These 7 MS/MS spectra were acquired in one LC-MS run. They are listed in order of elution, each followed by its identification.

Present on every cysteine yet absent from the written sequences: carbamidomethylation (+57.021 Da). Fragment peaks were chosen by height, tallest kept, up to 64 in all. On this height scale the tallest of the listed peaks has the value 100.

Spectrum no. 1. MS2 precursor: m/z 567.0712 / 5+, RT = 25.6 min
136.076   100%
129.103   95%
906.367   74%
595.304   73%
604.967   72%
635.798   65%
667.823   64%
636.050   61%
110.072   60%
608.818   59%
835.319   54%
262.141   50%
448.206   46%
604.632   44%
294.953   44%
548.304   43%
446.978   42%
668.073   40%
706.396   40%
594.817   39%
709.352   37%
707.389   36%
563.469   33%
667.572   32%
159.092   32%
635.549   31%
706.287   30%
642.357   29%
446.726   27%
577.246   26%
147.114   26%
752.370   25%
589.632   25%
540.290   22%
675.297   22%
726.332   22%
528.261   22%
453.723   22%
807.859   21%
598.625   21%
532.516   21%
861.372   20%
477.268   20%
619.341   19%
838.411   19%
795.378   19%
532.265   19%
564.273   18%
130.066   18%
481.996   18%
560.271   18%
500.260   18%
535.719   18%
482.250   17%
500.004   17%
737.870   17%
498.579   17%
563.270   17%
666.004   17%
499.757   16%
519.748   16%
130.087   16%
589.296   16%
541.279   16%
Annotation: 110.072 = immonium H | 129.103 = y1-H2O | 130.087 = y1-NH3 | 136.076 = immonium Y | 147.114 = y1 | 262.141 = y2 | 448.206 = y4 | 540.290 = b9++ | 563.270 = p-H2O^5 | 563.469 = p-NH3^5 | 577.246 = y5 | 604.632 = b15+++ | 604.967 = b15+++ 13C | 608.818 = b10++ | 666.004 = b17+++ | 706.287 = y6 | 726.332 = y13++ | 807.859 = y14++ | 906.367 = y8
Putative peptide: YKNRPGLSYHYAHSHLAEEEGEDK picked at isotope +1 - probable

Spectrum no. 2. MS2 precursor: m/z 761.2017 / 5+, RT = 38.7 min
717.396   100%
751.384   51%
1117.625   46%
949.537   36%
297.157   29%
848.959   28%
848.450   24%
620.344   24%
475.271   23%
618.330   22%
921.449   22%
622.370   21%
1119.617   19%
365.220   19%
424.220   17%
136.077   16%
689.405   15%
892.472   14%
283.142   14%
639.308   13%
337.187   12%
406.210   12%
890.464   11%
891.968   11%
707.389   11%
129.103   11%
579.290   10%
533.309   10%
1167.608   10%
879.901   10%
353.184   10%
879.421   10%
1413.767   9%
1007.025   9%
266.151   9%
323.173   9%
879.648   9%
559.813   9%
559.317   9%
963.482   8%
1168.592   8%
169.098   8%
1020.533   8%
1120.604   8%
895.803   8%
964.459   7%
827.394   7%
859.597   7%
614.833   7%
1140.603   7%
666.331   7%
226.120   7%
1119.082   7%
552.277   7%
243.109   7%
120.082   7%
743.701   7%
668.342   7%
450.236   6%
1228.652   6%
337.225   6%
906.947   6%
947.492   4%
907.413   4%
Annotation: 129.103 = y1-H2O | 169.098 = int(PA) | 226.120 = int(PQ) | 266.151 = int(PAP) | 283.142 = int(PGQ) | 297.157 = int(QPA) | 323.173 = int(PPQ) | 337.187 = int(APPA) | 353.184 = b4 | 365.220 = int(PPAV) | 424.220 = int(PPQT) | 450.236 = b5 | 475.271 = y8++ | 533.309 = int(PAPPAV) | 552.277 = int(PPQTQ) | 559.317 = y10++ | 559.813 = y10++ 13C | 579.290 = int(PGQPAQ) | 614.833 = y11-NH3++ | 618.330 = b7 | 622.370 = y5 | 639.308 = int(PPQTQS) | 689.405 = a8 | 707.389 = y13++ | 717.396 = b8 | 848.450 = y16++ | 848.959 = y16++ 13C | 891.968 = y17++ | 892.472 = y17++ 13C | 947.492 = y18-NH3++ | 949.537 = y8 | 1117.625 = y10 | 1119.082 = y21++ | 1140.603 = b13 | 1167.608 = y22++ | 1228.652 = y11-NH3 | 1413.767 = y13
Putative peptide: PSPAPPAVPPAASPVMPPQTQSPGQPAQPAPMVPLHQK picked at isotope +1 - probable

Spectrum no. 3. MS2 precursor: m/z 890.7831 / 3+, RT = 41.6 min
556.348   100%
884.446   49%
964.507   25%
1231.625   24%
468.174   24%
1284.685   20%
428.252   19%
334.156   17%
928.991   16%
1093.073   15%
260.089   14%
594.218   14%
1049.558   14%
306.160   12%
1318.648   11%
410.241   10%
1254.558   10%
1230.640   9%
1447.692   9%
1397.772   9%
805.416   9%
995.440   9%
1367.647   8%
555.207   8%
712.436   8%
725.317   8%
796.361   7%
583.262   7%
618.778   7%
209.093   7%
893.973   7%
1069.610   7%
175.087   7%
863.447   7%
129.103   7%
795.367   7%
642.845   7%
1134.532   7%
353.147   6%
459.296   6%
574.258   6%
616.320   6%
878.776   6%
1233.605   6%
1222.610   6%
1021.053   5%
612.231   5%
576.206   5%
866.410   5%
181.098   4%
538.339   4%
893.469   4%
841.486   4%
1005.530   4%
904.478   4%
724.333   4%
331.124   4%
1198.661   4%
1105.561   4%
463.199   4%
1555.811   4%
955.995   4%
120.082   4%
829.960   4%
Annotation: 129.103 = y1-H2O | 209.093 = b2-NH3 | 260.089 = int(SGD) | 331.124 = int(SQD) | 353.147 = b4-NH3 | 410.241 = int(PPSK) | 459.296 = y4 | 468.174 = b5-NH3 | 538.339 = y5-H2O | 555.207 = b6-NH3 | 556.348 = y5 | 612.231 = b7-NH3 | 642.845 = y12++ | 712.436 = y7 | 724.333 = b8-H2O | 725.317 = b8-NH3 | 795.367 = b9-H2O | 796.361 = b9-NH3 | 841.486 = y8 | 866.410 = b10-H2O | 884.446 = p-H2O+++ | 893.469 = y17++ | 893.973 = y17++ 13C | 928.991 = y18++ | 955.995 = y19-NH3++ | 964.507 = y19++ | 995.440 = b11-H2O | 1021.053 = y20++ | 1049.558 = y21++ | 1093.073 = y22++ | 1222.610 = y25++ | 1254.558 = b14-H2O | 1284.685 = y12 | 1367.647 = b15-H2O | 1397.772 = y13
Putative peptide: QPSGDSGLAAETSAISQDLEGVPPSKK picked at isotope +1 - probable

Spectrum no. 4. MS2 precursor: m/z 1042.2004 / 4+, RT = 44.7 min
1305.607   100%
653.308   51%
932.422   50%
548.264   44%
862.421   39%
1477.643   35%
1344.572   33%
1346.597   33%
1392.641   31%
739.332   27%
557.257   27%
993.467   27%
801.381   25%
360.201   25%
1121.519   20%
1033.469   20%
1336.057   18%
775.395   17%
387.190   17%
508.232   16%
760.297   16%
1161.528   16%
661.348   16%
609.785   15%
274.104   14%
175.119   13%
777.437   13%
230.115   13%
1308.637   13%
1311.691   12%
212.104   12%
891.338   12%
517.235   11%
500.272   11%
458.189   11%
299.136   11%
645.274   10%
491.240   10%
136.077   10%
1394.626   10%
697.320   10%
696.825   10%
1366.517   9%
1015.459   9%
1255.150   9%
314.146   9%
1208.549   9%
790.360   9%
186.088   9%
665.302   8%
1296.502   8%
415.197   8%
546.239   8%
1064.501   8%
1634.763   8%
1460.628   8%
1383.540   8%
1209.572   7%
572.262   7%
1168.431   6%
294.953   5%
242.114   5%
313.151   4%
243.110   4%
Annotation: 136.077 = immonium Y | 175.119 = y1 | 186.088 = int(QG) | 212.104 = int(PN) | 230.115 = int(TQ) | 242.114 = int(PGS) | 243.110 = int(NQ) | 299.136 = int(PNS) | 313.151 = int(QSP) | 314.146 = int(QGQ) | 360.201 = y3 | 415.197 = int(TQGQ) | 458.189 = int(PGSSE) | 491.240 = y4 | 548.264 = y5 | 557.257 = b6 | 653.308 = y13++ | 661.348 = y6 | 696.825 = y14++ | 775.395 = y7 | 801.381 = b8 | 862.421 = y8 | 932.422 = b9 | 993.467 = y9 | 1015.459 = b10-H2O | 1033.469 = b10 | 1064.501 = y10 | 1121.519 = y11 | 1161.528 = b11 | 1208.549 = y12 | 1305.607 = y13 | 1336.057 = y25-NH3++ | 1344.572 = y25++ | 1346.597 = b13 | 1392.641 = y14 | 1460.628 = b14-NH3 | 1477.643 = b14
Putative peptide: VPGSSEPFMTQGQMPNSSMQDMYNQSPSGAMSNLGMGQR picked at isotope +1 - probable

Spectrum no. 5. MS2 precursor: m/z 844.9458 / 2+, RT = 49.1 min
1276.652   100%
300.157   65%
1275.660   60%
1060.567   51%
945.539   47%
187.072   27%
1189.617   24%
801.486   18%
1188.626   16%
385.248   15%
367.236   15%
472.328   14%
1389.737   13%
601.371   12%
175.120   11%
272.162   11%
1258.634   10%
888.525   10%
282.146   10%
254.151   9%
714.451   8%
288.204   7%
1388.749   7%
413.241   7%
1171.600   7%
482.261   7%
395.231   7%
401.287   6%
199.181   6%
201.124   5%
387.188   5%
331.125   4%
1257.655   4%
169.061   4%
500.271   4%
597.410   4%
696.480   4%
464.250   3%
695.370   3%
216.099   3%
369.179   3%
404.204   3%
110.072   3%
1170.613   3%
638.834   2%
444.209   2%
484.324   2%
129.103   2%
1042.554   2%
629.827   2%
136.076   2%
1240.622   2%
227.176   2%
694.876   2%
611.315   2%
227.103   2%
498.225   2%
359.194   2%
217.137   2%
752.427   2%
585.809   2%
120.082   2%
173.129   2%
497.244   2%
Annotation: 169.061 = b2-H2O | 173.129 = int(IS-CO) | 175.120 = y1 | 187.072 = b2 | 199.181 = int(LI-CO) | 201.124 = int(IS) | 216.099 = int(SQ) | 227.176 = int(LI) | 272.162 = a3 | 282.146 = b3-H2O | 288.204 = y2 | 300.157 = b3 | 331.125 = int(SQD) | 385.248 = a4 | 395.231 = b4-H2O | 401.287 = y3 | 413.241 = b4 | 444.209 = int(ISQD) | 472.328 = y4 | 482.261 = b5-H2O | 500.271 = b5 | 585.809 = y11-H2O++ | 601.371 = y5 | 694.876 = y13++ | 714.451 = y6 | 801.486 = y7 | 888.525 = y8 | 945.539 = y9 | 1042.554 = y10-H2O | 1060.567 = y10 | 1170.613 = y11-H2O | 1171.600 = y11-NH3 | 1188.626 = y11 | 1257.655 = y12-H2O | 1258.634 = y12-NH3 | 1275.660 = y12 | 1276.652 = y12 13C | 1388.749 = y13
Putative peptide: EGLISQDGSSLEALLR picked at isotope +1 - probable

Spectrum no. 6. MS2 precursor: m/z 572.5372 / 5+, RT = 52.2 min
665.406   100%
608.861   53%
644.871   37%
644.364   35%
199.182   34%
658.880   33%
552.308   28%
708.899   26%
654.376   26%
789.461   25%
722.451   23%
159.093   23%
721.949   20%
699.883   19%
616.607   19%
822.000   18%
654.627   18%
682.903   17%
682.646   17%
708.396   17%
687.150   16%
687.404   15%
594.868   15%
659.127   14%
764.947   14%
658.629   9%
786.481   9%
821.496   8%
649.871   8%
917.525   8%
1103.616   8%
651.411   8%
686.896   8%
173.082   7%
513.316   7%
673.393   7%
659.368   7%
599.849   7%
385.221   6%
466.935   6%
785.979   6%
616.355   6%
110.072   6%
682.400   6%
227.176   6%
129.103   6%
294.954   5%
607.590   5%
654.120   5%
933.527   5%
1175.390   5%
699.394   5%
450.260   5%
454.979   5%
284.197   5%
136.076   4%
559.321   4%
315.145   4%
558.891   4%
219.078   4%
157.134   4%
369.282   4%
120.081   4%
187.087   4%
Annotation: 110.072 = immonium H | 129.103 = y1-H2O | 136.076 = immonium Y | 159.093 = immonium W | 199.182 = a2 | 227.176 = b2 | 284.197 = b3 | 315.145 = int(WQ) | 385.221 = y3 | 450.260 = y7-H2O++ | 513.316 = y4 | 552.308 = y8++ | 559.321 = b10++ | 608.861 = b11++ | 644.364 = y10++ | 644.871 = y10++ 13C | 665.406 = b12++ | 699.394 = y11-H2O++ | 699.883 = y11-NH3++ | 708.396 = y11++ | 708.899 = y11++ 13C | 721.949 = b13++ | 722.451 = b13++ 13C | 764.947 = y12++ | 785.979 = b14++ | 786.481 = b14++ 13C | 789.461 = y6 | 821.496 = b15++ | 822.000 = b15++ 13C | 917.525 = y7 | 1103.616 = y8
Putative peptide: LLGIHTQTRPVIIQALWQYIKTHK picked at isotope +1 - probable

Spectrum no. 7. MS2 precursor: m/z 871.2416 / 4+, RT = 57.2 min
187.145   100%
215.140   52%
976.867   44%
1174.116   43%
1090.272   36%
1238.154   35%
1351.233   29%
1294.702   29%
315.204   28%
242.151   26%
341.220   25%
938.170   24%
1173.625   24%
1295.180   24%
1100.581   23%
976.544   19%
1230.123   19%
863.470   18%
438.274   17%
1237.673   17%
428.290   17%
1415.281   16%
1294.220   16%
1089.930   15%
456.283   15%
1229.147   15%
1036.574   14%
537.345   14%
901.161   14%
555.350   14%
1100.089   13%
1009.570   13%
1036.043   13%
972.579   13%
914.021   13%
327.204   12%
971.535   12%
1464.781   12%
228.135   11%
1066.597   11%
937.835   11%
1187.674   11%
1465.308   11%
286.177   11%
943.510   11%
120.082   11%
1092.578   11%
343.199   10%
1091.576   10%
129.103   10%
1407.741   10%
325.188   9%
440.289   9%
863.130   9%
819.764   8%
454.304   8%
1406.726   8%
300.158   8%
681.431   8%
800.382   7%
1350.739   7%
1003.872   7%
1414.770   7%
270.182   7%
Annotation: 120.082 = immonium F | 129.103 = y1-H2O | 187.145 = a2 | 215.140 = b2 | 228.135 = int(VQ) | 242.151 = int(QL) | 270.182 = y5-NH3++ | 286.177 = b3 | 315.204 = y3 | 325.188 = b4-H2O | 327.204 = int(VVQ) | 341.220 = int(VQL) | 343.199 = b4 | 428.290 = y4 | 438.274 = y8++ | 440.289 = int(LVVQ) | 454.304 = int(VQLL) | 456.283 = b5 | 537.345 = b6-H2O | 555.350 = b6 | 863.130 = y23+++ | 863.470 = y23+++ 13C | 914.021 = y17++ | 943.510 = y25+++ | 971.535 = y18++ | 972.579 = y9 | 976.544 = y26+++ | 1009.570 = y27+++ | 1036.043 = y19++ | 1089.930 = y30+++ | 1090.272 = y30+++ 13C | 1091.576 = y20-NH3++ | 1100.089 = y20++ | 1100.581 = y20++ 13C | 1173.625 = y21++ | 1187.674 = y11 | 1229.147 = y22-NH3++ | 1295.180 = b24-H2O++ | 1350.739 = y24++ | 1414.770 = y25++ | 1415.281 = y25++ 13C
Putative peptide: TLAGLVVQLLQFQEDAFGKHVTNPAFTKLPAK - confident

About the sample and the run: Sample organism: Homo sapiens. Proteolysis: trypsin. Peptides were fragmented with HCD.